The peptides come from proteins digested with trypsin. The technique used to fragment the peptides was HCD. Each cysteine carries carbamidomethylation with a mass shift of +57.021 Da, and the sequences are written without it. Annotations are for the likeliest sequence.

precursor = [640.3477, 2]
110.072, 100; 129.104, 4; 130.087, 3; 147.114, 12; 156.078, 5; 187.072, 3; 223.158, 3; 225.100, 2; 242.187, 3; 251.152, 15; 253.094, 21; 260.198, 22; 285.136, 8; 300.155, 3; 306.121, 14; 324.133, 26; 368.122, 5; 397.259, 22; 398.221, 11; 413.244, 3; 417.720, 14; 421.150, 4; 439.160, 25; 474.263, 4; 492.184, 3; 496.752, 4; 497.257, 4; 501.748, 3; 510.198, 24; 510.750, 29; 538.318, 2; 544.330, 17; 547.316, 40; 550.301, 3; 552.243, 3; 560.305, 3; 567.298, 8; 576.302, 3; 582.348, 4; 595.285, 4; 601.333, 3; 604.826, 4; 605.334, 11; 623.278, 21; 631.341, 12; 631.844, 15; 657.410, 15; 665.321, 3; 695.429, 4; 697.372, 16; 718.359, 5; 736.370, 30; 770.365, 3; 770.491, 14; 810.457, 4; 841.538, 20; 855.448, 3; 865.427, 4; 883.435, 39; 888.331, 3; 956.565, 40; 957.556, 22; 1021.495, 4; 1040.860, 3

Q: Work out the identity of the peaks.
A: 110.072 [immonium H] | 129.104 [y1-H2O] | 130.087 [y1-NH3] | 147.114 [y1] | 187.072 [b2] | 223.158 [int HL-CO] | 225.100 [int DH-CO] | 242.187 [y2-H2O] | 251.152 [int HL] | 253.094 [int DH] | 260.198 [y2] | 285.136 [int FH] | 306.121 [b3-H2O] | 324.133 [b3] | 368.122 [int DHD] | 397.259 [y3] | 398.221 [int LFH] | 413.244 [int DALL] | 421.150 [b4-H2O] | 439.160 [b4] | 492.184 [b5-H2O] | 501.748 [b9-H2O^2] | 510.198 [b5] | 510.750 [b9^2] | 538.318 [y9-H2O^2] | 544.330 [y4] | 547.316 [y9^2] | 567.298 [b10^2] | 595.285 [a6] | 604.826 [y10^2] | 623.278 [b6] | 631.341 [precursor-H2O^2] | 631.844 [precursor-NH3^2] | 657.410 [y5] | 718.359 [b7-H2O] | 736.370 [b7] | 770.491 [y6] | 841.538 [y7] | 855.448 [a8] | 865.427 [b8-H2O] | 883.435 [b8] | 956.565 [y8]

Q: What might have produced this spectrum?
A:
- ADHDALLFHLK - 99%

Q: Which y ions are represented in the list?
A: y1, y2, y3, y4, y5, y6, y7, y8, y9 and y10.

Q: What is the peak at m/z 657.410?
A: Peak m/z 657.410 -> y5: the last 5 residues (LFHLK), charge 1+.

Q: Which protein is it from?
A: Asialoglycoprotein receptor 2 (ASGR2, P07307), residues 141 to 151.